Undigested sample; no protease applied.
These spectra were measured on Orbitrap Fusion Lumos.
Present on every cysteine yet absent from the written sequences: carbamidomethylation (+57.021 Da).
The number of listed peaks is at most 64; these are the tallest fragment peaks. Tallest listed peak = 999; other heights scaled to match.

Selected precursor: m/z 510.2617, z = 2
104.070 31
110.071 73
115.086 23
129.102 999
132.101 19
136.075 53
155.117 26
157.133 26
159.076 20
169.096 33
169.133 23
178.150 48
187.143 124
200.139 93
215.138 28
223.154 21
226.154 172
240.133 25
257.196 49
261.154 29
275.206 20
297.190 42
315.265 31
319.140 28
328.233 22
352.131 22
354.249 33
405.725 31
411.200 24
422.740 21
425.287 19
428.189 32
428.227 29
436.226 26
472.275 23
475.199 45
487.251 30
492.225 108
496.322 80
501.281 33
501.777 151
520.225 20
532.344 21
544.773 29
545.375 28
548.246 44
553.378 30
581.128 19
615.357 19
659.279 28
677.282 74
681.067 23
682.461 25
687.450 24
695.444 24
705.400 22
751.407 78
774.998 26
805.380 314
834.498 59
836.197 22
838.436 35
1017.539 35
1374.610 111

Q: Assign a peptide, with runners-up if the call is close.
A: TLKEAGTHY
Match confidence: high

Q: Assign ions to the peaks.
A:
y2 319.140
y5 548.246
y6 677.282
y7 805.380
b2 215.138
b4 472.275
b8 838.436
y6-H2O 659.279
a2 187.143
imm. H 110.071
imm. Y 136.075

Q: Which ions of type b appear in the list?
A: b2, b4 and b8.

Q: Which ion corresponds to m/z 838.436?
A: The signal at m/z 838.436 corresponds to b8, namely the first 8 residues (TLKEAGTH), charge 1+.

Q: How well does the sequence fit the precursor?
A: By calculation the m/z is 510.2615, which means an error of +0.5 ppm.